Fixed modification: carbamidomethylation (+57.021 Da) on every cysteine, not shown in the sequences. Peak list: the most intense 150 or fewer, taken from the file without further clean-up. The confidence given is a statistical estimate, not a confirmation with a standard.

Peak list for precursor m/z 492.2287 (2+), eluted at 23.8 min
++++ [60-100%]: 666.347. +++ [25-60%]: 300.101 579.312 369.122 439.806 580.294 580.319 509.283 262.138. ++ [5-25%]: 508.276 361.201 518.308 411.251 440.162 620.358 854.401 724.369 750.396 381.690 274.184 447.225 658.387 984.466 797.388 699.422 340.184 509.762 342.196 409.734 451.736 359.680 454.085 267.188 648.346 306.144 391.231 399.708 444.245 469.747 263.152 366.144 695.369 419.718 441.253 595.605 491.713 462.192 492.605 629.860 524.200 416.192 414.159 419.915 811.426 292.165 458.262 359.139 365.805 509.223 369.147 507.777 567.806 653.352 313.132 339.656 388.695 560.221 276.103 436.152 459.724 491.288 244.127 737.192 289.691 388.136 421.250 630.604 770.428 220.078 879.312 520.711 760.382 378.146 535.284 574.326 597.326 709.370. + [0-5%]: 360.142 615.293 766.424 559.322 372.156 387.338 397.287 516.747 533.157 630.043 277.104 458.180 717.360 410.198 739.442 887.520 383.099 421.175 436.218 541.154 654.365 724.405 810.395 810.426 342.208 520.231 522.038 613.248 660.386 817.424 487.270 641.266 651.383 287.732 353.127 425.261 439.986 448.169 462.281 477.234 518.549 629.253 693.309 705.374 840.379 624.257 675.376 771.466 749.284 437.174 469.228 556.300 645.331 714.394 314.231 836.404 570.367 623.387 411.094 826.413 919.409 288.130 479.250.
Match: EGMSAFVDK [99%]
Matched intensity: 27% | Backbone bonds with an ion: 7 of 8 | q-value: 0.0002 | Source protein: enoyl-CoA hydratase (BruAb1_2157, Q57A82) | Location: 241-249 | Species: Brucella abortus
Peak annotations:
  262.138 y2
  361.201 y3
  508.276 y4
  579.312 y5
  666.347 y6
  797.388 y7
  854.401 y8
  244.127 y2-H2O
  648.346 y6-H2O
  836.404 y8-H2O
  300.101 b3-H2O
  306.144 int. SAF
  580.319 y5 isotope

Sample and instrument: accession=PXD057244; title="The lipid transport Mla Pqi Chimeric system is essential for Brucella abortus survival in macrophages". The biological material was derived from Brucella abortus. Experimental condition: material: cell lysate; extract: Strep-tag affinity pull-down of MpcA (MagStrep XT beads). Digestion: trypsin. Measurements were performed with timsTOF Pro as the instrument.